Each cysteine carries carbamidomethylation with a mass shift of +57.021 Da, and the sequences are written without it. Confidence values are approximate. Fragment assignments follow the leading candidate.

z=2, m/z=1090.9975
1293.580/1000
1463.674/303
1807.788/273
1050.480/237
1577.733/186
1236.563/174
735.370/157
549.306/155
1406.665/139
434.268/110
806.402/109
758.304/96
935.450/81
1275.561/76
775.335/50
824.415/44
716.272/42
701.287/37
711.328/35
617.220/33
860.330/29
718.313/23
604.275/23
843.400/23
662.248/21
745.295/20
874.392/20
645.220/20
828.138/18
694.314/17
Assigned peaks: y4 at 434.268 | y6 at 735.370 | y7 at 806.402 | y8 at 935.450 | y9 at 1050.480 | y10 at 1236.563 | y11 at 1293.580 | y12 at 1406.665 | y13 at 1463.674 | y14 at 1577.733 | y16 at 1807.788 | b5 at 604.275 | b6 at 718.313 | b7 at 775.335 | y11-18 at 1275.561 | b6-17 at 701.287 | b7-17 at 758.304 | b8-64 at 824.415
Likeliest peptide: LLM(ox)DDNGLGWDEAWDVTSK (99%)
Formula: C95H141N23O34S
Theoretical neutral mass: 2179.9732 Da
Matched intensity: 88%
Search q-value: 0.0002

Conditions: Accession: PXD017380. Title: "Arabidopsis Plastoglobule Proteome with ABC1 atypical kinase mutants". The sample analysed here came from Arabidopsis thaliana. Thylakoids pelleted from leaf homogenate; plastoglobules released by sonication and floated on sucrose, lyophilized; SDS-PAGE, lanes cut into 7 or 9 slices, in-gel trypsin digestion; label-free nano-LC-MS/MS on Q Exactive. The sample: strain: Col-0; time: 2.5 weeks growth; medium: soil, 16 hour photoperiod. The proteins were cleaved with trypsin. MS used: Q Exactive.